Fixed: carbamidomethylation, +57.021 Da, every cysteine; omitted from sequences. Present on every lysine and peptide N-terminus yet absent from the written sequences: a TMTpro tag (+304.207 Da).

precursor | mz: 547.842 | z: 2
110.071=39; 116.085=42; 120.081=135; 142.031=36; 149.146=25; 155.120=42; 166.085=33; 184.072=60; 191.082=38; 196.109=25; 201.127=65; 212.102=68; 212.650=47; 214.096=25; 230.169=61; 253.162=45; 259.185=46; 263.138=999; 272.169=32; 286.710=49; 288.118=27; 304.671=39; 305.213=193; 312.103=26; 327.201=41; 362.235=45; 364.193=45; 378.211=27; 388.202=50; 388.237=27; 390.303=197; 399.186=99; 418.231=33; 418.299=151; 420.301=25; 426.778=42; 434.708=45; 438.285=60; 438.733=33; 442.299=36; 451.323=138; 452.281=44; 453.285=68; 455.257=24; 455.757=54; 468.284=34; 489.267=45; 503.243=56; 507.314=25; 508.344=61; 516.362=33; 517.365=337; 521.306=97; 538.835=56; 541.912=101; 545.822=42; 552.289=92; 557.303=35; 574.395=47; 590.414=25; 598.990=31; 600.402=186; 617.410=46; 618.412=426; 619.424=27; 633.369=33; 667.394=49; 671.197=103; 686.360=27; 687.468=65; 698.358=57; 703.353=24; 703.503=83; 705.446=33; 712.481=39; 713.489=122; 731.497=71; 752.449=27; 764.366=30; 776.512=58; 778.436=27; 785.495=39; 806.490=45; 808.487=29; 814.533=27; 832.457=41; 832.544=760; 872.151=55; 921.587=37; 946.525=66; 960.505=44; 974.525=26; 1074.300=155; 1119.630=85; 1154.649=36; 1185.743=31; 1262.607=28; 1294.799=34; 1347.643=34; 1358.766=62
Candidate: IVTLTPF, probability 90% or LVTITPF, probability 10%
Mass alone cannot separate the I and L versions.
Elemental formula: C47[13C]7H88N8[15N]2O13; Share of listed intensity explained: 49%; Cleavages seen: 6 of 6; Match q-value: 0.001; Residues whose order the peaks leave open: none
Peaks accounted for, taking the likeliest candidate:
mz,ion
120.081,imm F
166.085,y1+
263.138,y2+
305.213,whole tag
390.303,a1+
418.299,b1+
517.365,b2+
538.835,precursor-H2O++
590.414,a3+
600.402,b3-H2O+
618.412,b3+
703.503,a4+
713.489,b4-H2O+
731.497,b4+
814.533,b5-H2O+
832.544,b5+

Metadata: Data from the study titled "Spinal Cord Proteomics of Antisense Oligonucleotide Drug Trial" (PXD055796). This one is from Homo sapiens. Sample conditions: run type: fraction series; material: spinal cord tissue; extract: high-pH reversed-phase peptide fraction; fraction: 23. The protein sample was treated with trypsin for digestion. The mass spectrometer used was Orbitrap Astral, with HCD as the fragmentation method.